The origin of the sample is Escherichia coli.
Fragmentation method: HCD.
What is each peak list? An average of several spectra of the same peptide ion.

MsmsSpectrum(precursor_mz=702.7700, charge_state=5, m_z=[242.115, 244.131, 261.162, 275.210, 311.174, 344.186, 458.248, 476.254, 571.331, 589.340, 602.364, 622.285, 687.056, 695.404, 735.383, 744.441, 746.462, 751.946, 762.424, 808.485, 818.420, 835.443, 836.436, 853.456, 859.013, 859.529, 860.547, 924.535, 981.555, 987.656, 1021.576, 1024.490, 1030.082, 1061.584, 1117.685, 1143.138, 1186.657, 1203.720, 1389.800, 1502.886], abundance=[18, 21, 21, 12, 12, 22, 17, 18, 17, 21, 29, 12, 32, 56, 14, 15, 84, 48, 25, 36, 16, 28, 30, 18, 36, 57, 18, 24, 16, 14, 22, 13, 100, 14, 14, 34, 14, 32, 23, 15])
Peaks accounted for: 242.115 -> int. GPS | 261.162 -> b_2 | 275.210 -> y_2 | 458.248 -> b_4-H2O | 476.254 -> b_4 | 571.331 -> b_5-H2O | 589.340 -> b_5 | 602.364 -> y_10^2 | 622.285 -> int. PSPEPN | 687.056 -> y_17^3 | 695.404 -> y_11^2 | 735.383 -> b_6-NH3 | 746.462 -> y_6 | 751.946 -> y_12^2 | 762.424 -> y_19^3 | 808.485 -> y_13^2 | 835.443 -> b_7-H2O | 836.436 -> b_7-H2O M+1 | 853.456 -> b_7 | 859.013 -> y_14^2 | 859.529 -> y_14^2 M+1 | 924.535 -> y_15^2 | 981.555 -> y_16^2 | 1021.576 -> y_17-NH3^2 | 1024.490 -> b_9-NH3 | 1030.082 -> y_17^2 | 1143.138 -> y_19^2 | 1186.657 -> y_20^2 | 1203.720 -> y_10 | 1389.800 -> y_11 | 1502.886 -> y_12
Sequence: FLNTLYTMGPSPEPNMTILWSEKLPLNFKK
Posterior probability: 0.99
Intensity explained: 86%
Protein: Formate acetyltransferase 1 (pflB, P09373)
Protein positions: 357-386